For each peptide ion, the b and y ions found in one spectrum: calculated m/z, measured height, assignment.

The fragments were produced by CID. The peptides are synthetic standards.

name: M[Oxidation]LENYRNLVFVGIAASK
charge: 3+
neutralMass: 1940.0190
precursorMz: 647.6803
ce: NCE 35
x: [234.145, 245.155, 261.127, 305.182, 323.200, 376.219, 390.169, 396.734, 412.192, 446.269, 469.213, 489.303, 502.811, 504.212, 525.755, 546.325, 575.290, 637.883, 645.393, 648.824, 667.276, 698.358, 719.414, 726.869, 776.436, 783.411, 792.461, 818.929, 823.377, 840.957, 854.448, 891.530, 897.499, 897.964, 937.420, 1004.614, 1050.504, 1118.657, 1149.572, 1296.641, 1636.852]
height: [0.02, 0.01, 0.03, 0.04, 0.01, 0.05, 0.04, 0.07, 0.03, 0.02, 0.06, 0.10, 0.02, 0.04, 0.66, 0.62, 0.61, 0.15, 0.01, 0.01, 0.01, 0.28, 0.07, 0.15, 0.11, 0.05, 1.00, 0.07, 0.04, 0.28, 0.07, 0.25, 0.07, 0.07, 0.02, 0.02, 0.08, 0.01, 0.11, 0.01, 0.01]
assignment: ["y2", "y5^2", "b2", "y3", "y7^2", "y4", "b3", "y8^2", "b6^2", "y9^2", "b7^2", "y5", "y10^2", "b4", "b8^2", "y6", "b9^2", "y12^2", "y7", "b10^2", "b5", "b11^2", "y13^2", "b12^2", "y14^2", "b13^2", "y8", "b14^2", "b6", "y15^2", "b15^2", "y9", "y16^2", "b16^2", "b7", "y10", "b8", "y11", "b9", "b10", "b14"]

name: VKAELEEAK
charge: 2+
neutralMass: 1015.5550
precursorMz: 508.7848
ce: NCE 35
x: [147.113, 214.629, 218.150, 228.171, 271.171, 295.163, 299.208, 335.692, 347.193, 359.685, 395.203, 400.213, 428.250, 435.732, 459.251, 476.235, 541.334, 589.319, 670.377, 718.362, 789.399, 799.420, 870.457, 917.494]
height: [0.01, 0.01, 0.04, 0.13, 0.01, 0.01, 0.03, 0.01, 0.05, 0.01, 0.01, 0.02, 0.03, 0.02, 0.37, 0.11, 0.03, 0.10, 0.04, 0.13, 1.00, 0.08, 0.06, 0.01]
assignment: ["y1", "b4^2", "y2", "b2", "b5^2", "y5^2", "b3", "b6^2", "y3", "y6^2", "y7^2", "b7^2", "b4", "b8^2", "y8^2", "y4", "b5", "y5", "b6", "y6", "y7", "b7", "b8", "y8"]

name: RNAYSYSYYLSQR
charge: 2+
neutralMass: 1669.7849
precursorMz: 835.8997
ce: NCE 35
x: [271.151, 303.178, 342.188, 378.177, 390.210, 415.214, 503.225, 503.294, 505.252, 540.261, 584.757, 592.284, 641.299, 665.309, 666.357, 684.815, 748.844, 755.347, 757.849, 829.420, 842.379, 916.452, 1005.442, 1079.516, 1166.548, 1168.506, 1281.590, 1329.611, 1368.622, 1400.648, 1496.680, 1514.691]
height: [0.01, 0.02, 0.01, 0.01, 0.03, 0.01, 1.00, 1.00, 0.04, 0.01, 0.01, 0.05, 0.01, 0.01, 0.08, 0.02, 0.02, 0.07, 0.02, 0.06, 0.02, 0.09, 0.19, 0.07, 0.10, 0.20, 0.21, 0.05, 0.07, 0.09, 0.13, 0.17]
assignment: ["b2", "y2", "b3", "b6^2", "y3", "y6^2", "b8^2", "y4", "b4", "y8^2", "b9^2", "b5", "b10^2", "y10^2", "y5", "b11^2", "b12^2", "b6", "y12^2", "y6", "b7", "y7", "b8", "y8", "y9", "b9", "b10", "y10", "b11", "y11", "b12", "y12"]